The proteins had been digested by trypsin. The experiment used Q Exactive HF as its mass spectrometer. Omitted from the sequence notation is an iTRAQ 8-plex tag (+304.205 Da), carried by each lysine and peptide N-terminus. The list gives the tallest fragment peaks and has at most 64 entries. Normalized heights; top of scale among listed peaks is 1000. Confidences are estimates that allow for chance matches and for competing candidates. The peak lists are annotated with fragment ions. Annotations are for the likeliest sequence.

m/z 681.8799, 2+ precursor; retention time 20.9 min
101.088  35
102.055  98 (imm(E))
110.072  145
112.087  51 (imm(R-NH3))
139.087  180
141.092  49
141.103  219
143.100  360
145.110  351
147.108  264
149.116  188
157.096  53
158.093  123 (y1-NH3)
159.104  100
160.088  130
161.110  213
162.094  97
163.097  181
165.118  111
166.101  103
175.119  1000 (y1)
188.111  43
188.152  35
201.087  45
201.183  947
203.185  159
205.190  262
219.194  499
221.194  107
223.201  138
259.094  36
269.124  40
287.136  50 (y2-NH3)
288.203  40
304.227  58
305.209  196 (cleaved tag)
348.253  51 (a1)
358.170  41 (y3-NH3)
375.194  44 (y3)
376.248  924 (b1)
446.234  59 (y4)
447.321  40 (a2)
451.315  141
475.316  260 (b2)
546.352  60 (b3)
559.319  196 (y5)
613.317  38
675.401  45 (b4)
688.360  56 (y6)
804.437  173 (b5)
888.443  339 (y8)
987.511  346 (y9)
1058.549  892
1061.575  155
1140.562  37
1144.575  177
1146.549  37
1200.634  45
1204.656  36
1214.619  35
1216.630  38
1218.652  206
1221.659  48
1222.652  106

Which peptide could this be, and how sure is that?
AVAEELAAER (prob. 99%)

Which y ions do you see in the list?
y1, y3, y4, y5, y6, y8 and y9.

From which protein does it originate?
Betaine--homocysteine S-methyltransferase 1-like (A0A3Q1EE04), residues 339 to 348; number of other genes with the same peptide: 2.

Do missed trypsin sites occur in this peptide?
No missed sites.

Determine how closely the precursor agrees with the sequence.
Since the calculated m/z is 681.8802, the error works out to -0.4 ppm.